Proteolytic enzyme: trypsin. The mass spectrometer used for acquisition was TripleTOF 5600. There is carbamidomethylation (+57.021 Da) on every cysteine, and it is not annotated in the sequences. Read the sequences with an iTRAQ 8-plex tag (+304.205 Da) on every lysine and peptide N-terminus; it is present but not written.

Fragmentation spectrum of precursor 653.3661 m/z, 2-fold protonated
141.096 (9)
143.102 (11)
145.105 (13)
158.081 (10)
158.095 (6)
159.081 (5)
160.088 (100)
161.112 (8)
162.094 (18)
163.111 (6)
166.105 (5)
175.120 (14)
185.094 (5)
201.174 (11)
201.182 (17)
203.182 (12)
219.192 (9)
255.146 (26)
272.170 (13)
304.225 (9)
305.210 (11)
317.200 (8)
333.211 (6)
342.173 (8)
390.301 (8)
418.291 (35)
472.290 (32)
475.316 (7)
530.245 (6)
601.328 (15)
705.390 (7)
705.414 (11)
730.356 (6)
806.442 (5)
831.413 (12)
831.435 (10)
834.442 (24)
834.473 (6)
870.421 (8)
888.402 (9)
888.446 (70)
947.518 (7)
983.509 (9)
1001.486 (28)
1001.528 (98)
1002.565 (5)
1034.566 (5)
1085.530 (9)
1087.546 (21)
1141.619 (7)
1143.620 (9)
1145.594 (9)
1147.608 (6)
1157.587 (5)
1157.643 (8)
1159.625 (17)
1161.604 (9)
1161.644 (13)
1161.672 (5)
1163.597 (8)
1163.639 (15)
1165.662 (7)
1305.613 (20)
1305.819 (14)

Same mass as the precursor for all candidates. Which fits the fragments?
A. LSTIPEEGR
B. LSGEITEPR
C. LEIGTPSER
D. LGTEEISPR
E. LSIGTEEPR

Option D.

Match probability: 99%
Peak labels: 175.120: y1, 272.170: y2, 472.290: y4, 601.328: y5, 831.413: y7, 888.446: y8, 418.291: b1, 475.316: b2, 705.414: b4, 834.442: b5, 947.518: b6, 1034.566: b7, 158.095: y1-NH3, 255.146: y2-NH3, 342.173: y3-NH3, 870.421: y8-H2O, 390.301: a1, 305.210: whole tag